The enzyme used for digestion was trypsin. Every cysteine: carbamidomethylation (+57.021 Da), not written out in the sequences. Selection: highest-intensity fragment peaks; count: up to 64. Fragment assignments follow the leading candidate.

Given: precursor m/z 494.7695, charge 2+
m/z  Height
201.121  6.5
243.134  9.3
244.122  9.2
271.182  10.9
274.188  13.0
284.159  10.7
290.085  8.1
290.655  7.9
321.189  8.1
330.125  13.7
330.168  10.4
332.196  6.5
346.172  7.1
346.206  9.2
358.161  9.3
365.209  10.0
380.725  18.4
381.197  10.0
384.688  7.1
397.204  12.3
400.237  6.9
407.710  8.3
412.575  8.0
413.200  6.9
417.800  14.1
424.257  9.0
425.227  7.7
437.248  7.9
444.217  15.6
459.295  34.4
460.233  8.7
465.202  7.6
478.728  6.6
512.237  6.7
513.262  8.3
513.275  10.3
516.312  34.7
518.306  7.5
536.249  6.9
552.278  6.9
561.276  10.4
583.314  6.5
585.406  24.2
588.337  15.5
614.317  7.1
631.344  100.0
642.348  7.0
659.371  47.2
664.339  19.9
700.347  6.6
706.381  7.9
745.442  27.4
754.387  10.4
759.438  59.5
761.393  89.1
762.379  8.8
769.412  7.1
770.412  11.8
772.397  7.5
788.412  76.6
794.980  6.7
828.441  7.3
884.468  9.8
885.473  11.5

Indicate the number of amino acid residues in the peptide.
9 residues long.

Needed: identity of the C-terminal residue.
Lysine, i.e. K.

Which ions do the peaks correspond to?
201.121: b2, 321.189: y6-H2O^2, 330.168: b3, 346.206: y3, 459.295: y4, 512.237: b5-H2O, 588.337: y5, 642.348: y6-NH3, 659.371: y6, 770.412: y7-H2O, 788.412: y7, 884.468: y8-NH3

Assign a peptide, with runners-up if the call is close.
SLEAELQAK
Est. probability: 99%

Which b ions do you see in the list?
b2 and b3.